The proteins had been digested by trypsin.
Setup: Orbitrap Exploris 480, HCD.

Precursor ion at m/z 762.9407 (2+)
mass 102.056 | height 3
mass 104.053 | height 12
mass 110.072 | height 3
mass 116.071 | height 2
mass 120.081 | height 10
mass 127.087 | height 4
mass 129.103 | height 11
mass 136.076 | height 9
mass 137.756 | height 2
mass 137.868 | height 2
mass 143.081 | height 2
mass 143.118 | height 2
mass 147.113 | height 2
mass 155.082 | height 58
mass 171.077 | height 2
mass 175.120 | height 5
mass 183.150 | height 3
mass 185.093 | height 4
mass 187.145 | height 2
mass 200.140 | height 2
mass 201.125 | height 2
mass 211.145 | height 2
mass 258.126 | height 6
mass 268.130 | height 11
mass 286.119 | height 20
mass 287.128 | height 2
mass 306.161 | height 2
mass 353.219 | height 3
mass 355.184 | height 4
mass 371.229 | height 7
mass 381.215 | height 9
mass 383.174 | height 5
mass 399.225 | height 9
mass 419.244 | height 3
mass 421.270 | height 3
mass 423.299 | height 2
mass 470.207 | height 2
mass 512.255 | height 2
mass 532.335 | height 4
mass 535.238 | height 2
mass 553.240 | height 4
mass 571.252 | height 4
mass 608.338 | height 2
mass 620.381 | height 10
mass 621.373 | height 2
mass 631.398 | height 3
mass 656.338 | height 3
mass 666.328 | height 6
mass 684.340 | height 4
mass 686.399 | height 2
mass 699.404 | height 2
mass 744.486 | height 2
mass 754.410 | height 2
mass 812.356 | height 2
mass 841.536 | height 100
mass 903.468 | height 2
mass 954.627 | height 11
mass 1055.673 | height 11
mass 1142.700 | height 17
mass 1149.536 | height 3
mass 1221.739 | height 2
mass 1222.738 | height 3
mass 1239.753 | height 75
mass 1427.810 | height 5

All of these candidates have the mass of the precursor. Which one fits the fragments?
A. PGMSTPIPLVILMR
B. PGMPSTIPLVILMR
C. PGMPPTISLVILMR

Best fit: B
Compare the matched b and y ions: 16 for A, 20 for B and 13 for C.

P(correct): 99%
Interpreted peaks:
y7	841.536
y11	1239.753
b2	155.082
b3	286.119
y10	1142.700
Imm-M	104.053
y9	1055.673
y8	954.627
y11^2	620.381
internal PSTI	399.225
a3	258.126
b7-H2O	666.328
y13	1427.810
y1	175.120
b4	383.174
a2	127.087
b7	684.340
b6	571.252
b6-H2O	553.240
internal PS	185.093
y4	532.335
a4	355.184
y7^2	421.270
y3	419.244
internal IP-CO	183.150
y5	631.398
y11-NH3	1222.738
internal IP	211.145
y11-H2O	1221.739
b5	470.207
y2	306.161
y6	744.486
internal IPLV	423.299